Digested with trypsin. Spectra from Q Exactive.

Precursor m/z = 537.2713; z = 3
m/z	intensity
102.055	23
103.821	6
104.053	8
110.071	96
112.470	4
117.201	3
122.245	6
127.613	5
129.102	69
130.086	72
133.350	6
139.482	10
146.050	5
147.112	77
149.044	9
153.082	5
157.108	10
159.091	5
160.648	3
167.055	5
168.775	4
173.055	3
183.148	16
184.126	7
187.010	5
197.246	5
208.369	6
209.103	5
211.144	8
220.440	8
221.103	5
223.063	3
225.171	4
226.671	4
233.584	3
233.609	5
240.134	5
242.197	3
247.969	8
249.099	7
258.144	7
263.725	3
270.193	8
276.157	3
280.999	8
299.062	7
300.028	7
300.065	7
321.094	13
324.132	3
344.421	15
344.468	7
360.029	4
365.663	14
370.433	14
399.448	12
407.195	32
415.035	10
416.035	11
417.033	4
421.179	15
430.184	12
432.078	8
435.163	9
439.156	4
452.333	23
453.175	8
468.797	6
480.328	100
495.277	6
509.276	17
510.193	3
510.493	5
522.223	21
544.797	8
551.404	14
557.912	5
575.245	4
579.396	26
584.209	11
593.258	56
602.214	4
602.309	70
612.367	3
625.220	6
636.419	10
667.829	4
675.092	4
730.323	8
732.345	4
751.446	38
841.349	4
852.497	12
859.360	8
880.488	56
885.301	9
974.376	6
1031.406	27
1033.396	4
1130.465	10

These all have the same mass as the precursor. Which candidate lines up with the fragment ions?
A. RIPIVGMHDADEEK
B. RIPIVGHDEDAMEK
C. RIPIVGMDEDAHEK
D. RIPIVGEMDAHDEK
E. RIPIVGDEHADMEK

The answer is E, RIPIVGDEHADMEK. b and y ion matches: 12 for A, 16 for B, 12 for C, 12 for D and 23 for E.

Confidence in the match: 0.99
Fragment assignments: 102.055 [immonium E], 104.053 [immonium M], 110.071 [immonium H], 129.102 [y1-18], 130.086 [y1-17], 147.112 [y1], 173.055 [internal GD], 183.148 [internal IP-28], 184.126 [b3^2], 209.103 [internal HA], 211.144 [internal IP], 242.197 [a2], 258.144 [y2-18], 270.193 [b2], 276.157 [y2], 324.132 [internal HAD], 365.663 [y6^2], 407.195 [y3], 421.179 [y7-18^2], 430.184 [y7^2], 439.156 [internal GDEH], 452.333 [a4], 453.175 [internal DEHA], 480.328 [b4], 509.276 [b9^2], 522.223 [y4], 544.797 [b10^2], 551.404 [a5], 575.245 [y5-18], 579.396 [b5], 593.258 [y5], 602.309 [b11^2], 636.419 [b6], 667.829 [b12^2], 730.323 [y6], 732.345 [b13^2], 751.446 [b7], 841.349 [y7-18], 852.497 [a8], 859.360 [y7], 880.488 [b8], 1031.406 [y9], 1130.465 [y10]